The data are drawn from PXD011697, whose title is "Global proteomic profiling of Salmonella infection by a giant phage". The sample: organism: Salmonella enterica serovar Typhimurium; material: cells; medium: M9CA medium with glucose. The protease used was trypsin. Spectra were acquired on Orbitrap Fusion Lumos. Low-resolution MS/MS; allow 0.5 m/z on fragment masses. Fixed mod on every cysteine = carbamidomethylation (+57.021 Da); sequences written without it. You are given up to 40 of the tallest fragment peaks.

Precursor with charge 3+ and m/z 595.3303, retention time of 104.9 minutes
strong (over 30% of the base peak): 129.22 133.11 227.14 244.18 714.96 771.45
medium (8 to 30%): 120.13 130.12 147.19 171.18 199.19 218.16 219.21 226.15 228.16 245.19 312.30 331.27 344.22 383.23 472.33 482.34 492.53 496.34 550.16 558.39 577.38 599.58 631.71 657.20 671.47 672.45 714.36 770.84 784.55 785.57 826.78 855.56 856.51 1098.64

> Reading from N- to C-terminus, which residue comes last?
Lysine (K).

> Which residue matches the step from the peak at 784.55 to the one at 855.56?
The gap is 71.01, which matches alanine (A), residue mass 71.04.

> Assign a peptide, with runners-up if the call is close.
DQIDDVDKALLNLLAK
ID confidence: 0.99
Not ruled out: none in contention

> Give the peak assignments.
* 244.18 = b2
* 227.14 = b2-NH3
* 129.22 = y1-H2O
* 770.84 = y14^2
* 218.16 = y2
* 657.20 = y12^2
* 671.47 = y6
* 550.16 = y10^2
* 147.19 = y1
* 784.55 = y7
* 226.15 = b2-H2O
* 714.36 = y13^2
* 855.56 = y8
* 558.39 = y5
* 331.27 = y3
* 492.53 = y9^2
* 599.58 = y11^2
* 785.57 = y7 isotope
* 1098.64 = y10
* 472.33 = b4

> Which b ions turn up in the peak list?
b2 and b4.